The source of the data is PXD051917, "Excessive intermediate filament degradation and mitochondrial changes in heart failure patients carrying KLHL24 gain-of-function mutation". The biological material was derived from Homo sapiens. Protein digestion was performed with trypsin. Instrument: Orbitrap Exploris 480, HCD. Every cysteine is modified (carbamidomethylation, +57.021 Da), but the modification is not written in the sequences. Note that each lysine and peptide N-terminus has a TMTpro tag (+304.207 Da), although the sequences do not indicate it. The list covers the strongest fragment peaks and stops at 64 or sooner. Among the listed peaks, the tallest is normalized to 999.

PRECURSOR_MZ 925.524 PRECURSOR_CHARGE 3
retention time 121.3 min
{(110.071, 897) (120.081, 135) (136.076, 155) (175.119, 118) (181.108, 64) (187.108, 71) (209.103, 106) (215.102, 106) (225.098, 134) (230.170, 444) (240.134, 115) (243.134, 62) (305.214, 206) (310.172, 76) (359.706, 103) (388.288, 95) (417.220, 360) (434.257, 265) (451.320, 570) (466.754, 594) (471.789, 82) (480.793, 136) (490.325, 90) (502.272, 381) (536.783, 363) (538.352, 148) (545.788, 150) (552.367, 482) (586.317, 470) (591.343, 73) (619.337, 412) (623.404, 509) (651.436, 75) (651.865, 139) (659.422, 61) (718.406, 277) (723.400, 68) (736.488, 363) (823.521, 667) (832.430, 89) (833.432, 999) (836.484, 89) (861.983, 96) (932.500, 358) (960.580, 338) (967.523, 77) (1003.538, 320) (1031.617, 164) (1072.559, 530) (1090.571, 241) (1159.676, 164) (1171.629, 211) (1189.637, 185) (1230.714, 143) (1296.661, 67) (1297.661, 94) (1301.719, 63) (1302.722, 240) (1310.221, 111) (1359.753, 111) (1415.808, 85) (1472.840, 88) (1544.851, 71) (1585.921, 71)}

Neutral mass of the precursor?
2773.550 Da = 3 × (m/z − 1.00728).

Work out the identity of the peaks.
- immonium H, 110.071
- AH-CO internal, 181.108
- SV internal, 187.108
- AH internal, 209.103
- VD internal, 215.102
- HS internal, 225.098
- LE internal, 243.134
- cleaved tag, 305.214
- b1, 434.257
- y1, 451.320
- y6-H2O++, 471.789
- y6++, 480.793
- y2, 552.367
- a3, 591.343
- b3, 619.337
- y3, 623.404
- b4, 718.406
- y4, 736.488
- y5, 823.521
- b5, 833.432
- b6, 932.500
- y6, 960.580
- b17-H2O++, 967.523
- b7, 1003.538
- y7, 1031.617
- b8-H2O, 1072.559
- b8, 1090.571
- y9, 1159.676
- b9-H2O, 1171.629
- b9, 1189.637
- y10, 1230.714
- b10, 1302.722
- y11, 1359.753
- b11, 1415.808
- y12, 1472.840
- b12, 1544.851
- y13, 1585.921

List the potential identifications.
EGQVDVASVLLEAGAAHSLATK
Confidence: 99%